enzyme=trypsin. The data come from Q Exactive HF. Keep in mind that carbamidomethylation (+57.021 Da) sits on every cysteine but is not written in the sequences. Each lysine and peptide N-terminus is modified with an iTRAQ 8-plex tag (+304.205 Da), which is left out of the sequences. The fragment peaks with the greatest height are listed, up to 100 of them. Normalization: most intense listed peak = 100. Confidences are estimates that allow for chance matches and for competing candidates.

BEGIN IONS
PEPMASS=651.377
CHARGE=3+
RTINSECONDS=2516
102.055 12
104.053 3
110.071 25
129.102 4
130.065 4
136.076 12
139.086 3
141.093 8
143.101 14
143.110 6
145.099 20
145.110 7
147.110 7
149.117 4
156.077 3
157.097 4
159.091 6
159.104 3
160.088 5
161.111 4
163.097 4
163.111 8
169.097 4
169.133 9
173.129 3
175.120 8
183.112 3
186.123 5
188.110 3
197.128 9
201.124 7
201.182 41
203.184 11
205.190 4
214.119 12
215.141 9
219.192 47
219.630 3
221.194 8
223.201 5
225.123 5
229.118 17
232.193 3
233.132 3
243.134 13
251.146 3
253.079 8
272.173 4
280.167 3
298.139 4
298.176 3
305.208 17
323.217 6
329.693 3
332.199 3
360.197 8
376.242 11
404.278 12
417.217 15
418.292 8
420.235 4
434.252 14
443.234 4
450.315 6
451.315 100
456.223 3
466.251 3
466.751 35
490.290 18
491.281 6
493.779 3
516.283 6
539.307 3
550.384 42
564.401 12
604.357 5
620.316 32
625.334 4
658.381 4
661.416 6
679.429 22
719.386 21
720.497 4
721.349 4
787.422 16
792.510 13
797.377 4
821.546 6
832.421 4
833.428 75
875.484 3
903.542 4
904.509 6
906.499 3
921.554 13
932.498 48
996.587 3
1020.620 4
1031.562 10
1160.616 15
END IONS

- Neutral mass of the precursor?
  Using (m/z − 1.00728) × 3, the mass is 1951.109 Da.

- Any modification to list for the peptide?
  No, there is none to report.

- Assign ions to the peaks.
  y1	451.315
y2	550.384
y3	679.429
y4	792.510
y5	921.554
y6	1020.620
b1	434.252
b2	491.281
b3	620.316
b4	719.386
b5	833.428
b6	932.498
b7	1031.562
b8	1160.616
y3-H2O	661.416
y5-H2O	903.542
immonium E	102.055

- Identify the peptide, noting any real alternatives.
  EGEVNVVELEVK, 99%

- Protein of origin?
  Nucleoplasmin isoform 1-like protein (C7M84_008446, A0A423T9I4), residues 54 to 65.

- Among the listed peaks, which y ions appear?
  y1, y2, y3, y4, y5 and y6.

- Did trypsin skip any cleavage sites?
  No missed cleavages.